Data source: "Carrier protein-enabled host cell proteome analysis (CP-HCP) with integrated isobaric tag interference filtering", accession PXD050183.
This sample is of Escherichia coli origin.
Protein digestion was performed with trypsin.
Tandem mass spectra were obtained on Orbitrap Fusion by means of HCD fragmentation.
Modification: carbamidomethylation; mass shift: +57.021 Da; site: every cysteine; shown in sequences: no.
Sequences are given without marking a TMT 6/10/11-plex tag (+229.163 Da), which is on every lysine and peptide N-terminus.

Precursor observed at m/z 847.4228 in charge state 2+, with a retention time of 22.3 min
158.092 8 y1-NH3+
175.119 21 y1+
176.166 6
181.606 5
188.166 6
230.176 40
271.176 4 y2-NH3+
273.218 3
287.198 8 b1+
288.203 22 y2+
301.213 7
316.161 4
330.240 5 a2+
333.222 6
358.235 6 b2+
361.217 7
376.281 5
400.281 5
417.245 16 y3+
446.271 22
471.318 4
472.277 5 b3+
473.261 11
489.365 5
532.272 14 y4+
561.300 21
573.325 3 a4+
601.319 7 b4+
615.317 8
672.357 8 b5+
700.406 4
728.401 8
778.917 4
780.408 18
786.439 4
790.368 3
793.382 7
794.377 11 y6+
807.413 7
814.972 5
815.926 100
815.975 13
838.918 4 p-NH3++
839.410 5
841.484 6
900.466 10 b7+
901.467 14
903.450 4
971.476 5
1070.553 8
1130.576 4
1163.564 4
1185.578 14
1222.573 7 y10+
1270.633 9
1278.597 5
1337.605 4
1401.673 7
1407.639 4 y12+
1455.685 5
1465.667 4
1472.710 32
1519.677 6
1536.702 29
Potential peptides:
* GANEAIDFN(+0.98)DELR | 0.98
Formula: C69[13C]4H113N18[15N]O27 | Calculated monoisotopic mass: 1692.8158 Da | Protein match: Lysine--tRNA ligase, heat inducible (lysU, P0A8N6) | Organism: Escherichia coli | Measured neutral mass: 1692.831 Da | Order taken from the database: I6-D7, F8-N9